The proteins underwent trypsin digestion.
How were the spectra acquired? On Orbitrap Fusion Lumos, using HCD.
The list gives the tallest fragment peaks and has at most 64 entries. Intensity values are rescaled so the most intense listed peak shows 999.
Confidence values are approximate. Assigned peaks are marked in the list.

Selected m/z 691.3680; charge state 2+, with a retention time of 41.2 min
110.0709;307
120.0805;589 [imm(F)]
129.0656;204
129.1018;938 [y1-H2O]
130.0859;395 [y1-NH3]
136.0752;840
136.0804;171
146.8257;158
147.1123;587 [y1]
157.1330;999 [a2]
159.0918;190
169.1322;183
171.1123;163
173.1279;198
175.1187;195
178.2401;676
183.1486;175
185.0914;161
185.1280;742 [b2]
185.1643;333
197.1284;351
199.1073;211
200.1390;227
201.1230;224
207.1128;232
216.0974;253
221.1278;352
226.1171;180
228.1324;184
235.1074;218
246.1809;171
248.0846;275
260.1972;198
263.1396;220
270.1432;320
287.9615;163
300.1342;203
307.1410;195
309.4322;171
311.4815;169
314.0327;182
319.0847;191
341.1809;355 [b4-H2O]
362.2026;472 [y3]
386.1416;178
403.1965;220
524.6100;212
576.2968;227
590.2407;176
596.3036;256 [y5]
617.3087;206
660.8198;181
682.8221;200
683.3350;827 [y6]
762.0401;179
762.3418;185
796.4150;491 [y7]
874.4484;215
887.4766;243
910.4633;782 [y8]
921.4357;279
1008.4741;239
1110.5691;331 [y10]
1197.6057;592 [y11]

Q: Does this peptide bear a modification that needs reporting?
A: No.

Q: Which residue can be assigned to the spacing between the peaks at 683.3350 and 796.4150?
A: The peaks are 113.0800 apart, matching leucine or isoleucine (L/I) with residue mass 113.0841.

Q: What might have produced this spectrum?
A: ALSSLNLSSFNTK (confidence 0.99)

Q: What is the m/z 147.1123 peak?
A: The peak at m/z 147.1123 comes from y1, that is, the last residue (K), charge 1+.

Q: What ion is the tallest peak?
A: The ion a2 accounts for m/z 157.1330: the first 2 residues (AL), charge 1+, minus CO.

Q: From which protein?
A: BspA family leucine-rich repeat surface protein (CTM59_03530, A0A2M8TMN9), residues 186 to 198; the same sequence is also encoded elsewhere (other genes: 10).